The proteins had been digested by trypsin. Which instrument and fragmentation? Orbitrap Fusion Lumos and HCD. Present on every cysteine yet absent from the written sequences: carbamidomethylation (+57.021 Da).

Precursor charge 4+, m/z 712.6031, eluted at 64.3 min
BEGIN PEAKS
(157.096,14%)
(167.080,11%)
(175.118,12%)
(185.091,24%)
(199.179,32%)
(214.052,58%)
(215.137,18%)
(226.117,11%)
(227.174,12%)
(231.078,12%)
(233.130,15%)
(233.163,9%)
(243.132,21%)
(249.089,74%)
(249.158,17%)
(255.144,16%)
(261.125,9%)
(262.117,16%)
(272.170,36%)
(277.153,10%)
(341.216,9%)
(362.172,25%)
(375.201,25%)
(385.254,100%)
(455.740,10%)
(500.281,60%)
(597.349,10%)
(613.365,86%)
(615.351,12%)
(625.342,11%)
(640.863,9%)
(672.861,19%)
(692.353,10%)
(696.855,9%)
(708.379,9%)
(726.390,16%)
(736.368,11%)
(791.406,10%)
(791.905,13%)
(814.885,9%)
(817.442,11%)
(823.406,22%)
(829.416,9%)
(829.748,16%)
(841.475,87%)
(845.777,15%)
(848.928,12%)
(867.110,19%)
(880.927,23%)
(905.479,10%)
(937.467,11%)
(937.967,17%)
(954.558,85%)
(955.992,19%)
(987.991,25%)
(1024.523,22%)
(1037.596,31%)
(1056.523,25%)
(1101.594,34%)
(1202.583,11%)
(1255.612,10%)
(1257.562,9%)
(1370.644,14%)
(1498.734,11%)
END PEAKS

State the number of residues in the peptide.
It has 23 residues.

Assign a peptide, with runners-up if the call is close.
TM[+15.9949]LFNIHTLDWDDKM[+15.9949]LEVLDIPR (confidence 0.99)

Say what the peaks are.
y1 = 175.118 | b2-CH4SO = 185.091 | TL internal = 215.137 | b2-H2O = 231.078 | M[+15.9949]L-CO internal = 233.130 | LE internal = 243.132 | b2 = 249.089 | y2-NH3 = 255.144 | M[+15.9949]L internal = 261.125 | FN internal = 262.117 | y2 = 272.170 | b3 = 362.172 | LFN internal = 375.201 | y3 = 385.254 | y4 = 500.281 | y5 = 613.365 | y10^2 = 615.351 | y11-CH4SO^2 = 640.863 | y11^2 = 672.861 | b6 = 736.368 | y13^2 = 823.406 | y20^3 = 829.416 | y20^3 13C = 829.748 | y7 = 841.475 | y14-CH4SO^2 = 848.928 | y21^3 = 867.110 | y14^2 = 880.927 | y15^2 = 937.467 | y15^2 13C = 937.967 | y8 = 954.558 | y16-CH4SO^2 = 955.992 | y16^2 = 987.991 | y17-CH4SO^2 = 1024.523 | y9-CH4SO = 1037.596 | y17^2 = 1056.523 | y9 = 1101.594 | b10 = 1202.583 | b11-H2O = 1370.644

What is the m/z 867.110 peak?
Peak at m/z 867.110, assigned y21^3: the last 21 residues (LFNIHTLDWDDKMLEVLDIPR), charge 3+.

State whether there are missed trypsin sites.
1 missed, following K14.